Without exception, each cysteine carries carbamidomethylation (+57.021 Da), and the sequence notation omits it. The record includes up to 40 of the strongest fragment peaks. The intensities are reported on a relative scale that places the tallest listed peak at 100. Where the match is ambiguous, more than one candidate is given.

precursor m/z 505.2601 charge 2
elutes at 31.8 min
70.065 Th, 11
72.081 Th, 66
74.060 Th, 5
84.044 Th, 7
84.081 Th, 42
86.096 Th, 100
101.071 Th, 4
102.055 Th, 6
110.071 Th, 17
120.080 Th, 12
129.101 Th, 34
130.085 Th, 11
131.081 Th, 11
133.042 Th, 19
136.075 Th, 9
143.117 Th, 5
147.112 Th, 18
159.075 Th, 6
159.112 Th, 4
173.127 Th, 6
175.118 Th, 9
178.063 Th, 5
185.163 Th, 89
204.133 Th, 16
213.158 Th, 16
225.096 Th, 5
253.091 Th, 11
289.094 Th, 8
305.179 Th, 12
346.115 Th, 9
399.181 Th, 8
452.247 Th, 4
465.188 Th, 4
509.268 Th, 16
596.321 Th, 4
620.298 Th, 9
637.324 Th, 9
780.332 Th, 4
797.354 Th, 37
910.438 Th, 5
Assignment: VICQGFTGK
ID confidence: very high
Not ruled out: none in contention
Order not shown by the fragments: none
Peak identities:
* 147.112 = y1
* 204.133 = y2
* 305.179 = y3
* 452.247 = y4
* 509.268 = y5
* 637.324 = y6
* 797.354 = y7
* 399.181 = y7²⁺
* 910.438 = y8
* 213.158 = b2
* 129.101 = y1-H2O
* 130.085 = y1-NH3
* 620.298 = y6-NH3
* 780.332 = y7-NH3
* 185.163 = a2
* 131.081 = internal-TG-CO
* 159.075 = internal-TG
* 289.094 = internal-CQ
* 346.115 = internal-CQG
* 72.081 = imm V
* 74.060 = imm T
* 84.044 = imm Q-NH3
* 84.081 = imm K-NH3
* 86.096 = imm L/I
* 101.071 = imm Q
* 120.080 = imm F
* 133.042 = imm C(cam)

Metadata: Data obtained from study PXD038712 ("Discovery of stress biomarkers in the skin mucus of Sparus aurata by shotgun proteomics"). This one is from Sparus aurata. Recorded for this sample: material: skin mucus; treatment: repeated net-handling. The sample was digested using trypsin. Spectra were acquired on Q Exactive.